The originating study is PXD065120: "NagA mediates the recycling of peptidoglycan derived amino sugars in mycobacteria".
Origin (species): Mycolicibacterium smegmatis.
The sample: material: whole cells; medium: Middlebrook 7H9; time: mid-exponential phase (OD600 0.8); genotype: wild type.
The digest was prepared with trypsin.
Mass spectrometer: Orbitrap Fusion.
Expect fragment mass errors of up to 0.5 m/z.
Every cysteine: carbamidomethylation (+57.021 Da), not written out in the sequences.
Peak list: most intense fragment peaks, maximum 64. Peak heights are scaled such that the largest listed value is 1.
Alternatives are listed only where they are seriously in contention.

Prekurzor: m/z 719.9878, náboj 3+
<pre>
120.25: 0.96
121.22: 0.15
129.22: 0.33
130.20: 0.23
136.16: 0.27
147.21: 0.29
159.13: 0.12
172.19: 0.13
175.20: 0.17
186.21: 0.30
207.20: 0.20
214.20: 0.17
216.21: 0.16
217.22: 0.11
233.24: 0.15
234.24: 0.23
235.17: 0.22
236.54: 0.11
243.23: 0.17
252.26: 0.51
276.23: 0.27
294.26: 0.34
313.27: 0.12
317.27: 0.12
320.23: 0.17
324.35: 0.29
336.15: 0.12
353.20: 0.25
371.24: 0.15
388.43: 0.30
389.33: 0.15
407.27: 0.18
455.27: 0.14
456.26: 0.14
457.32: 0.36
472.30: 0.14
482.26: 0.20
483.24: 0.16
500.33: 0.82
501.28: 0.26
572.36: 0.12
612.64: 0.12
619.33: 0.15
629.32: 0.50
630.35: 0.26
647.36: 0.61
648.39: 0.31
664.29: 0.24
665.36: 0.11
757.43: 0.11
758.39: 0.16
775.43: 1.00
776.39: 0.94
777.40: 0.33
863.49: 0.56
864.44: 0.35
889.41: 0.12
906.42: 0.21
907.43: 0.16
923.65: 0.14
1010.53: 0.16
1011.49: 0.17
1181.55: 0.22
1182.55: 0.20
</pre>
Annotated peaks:
y1 +K	147.21
y2 +F	294.26
y3 +Y	457.32
y4 +D	572.36
y5 +G	629.32
y6 +F	776.39
y7 +S	863.49
y8 +F	1010.53
y10 +GN	1181.55
b2 +HN	252.26
b3 +T	353.20
b4 +F	500.33
b5 +F	647.36
b5++	324.35
b6 +Q	775.43
b6++	388.43
b7 +M	906.42
y1-H2O	129.22
y2-H2O	276.23
b2-H2O	234.24
b3-NH3	336.15
b4-H2O	482.26
b6-H2O	757.43
b7-NH3	889.41
a4	472.30
a5	619.33
b6-NH3 or y6-H2O	758.39
immonium F	120.25
immonium Y	136.16
b4 13C	501.28
y6 13C	777.40
y7 13C	864.44
b7 13C	907.43
y10 13C	1182.55
Interpretation: HNTFFQMAGNFSFGDYFK
Match confidence: 99%
Modifications: none
Elemental formula: C102H132N24O27S
Theoretical neutral mass: 2156.9414 Da
Error: +0.1 ppm
Bonds covered: 15 of 17
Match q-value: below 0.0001
Precursor neutral mass: 2156.942 Da
Order not fixed by the main ion series: H1-N2, G9-N10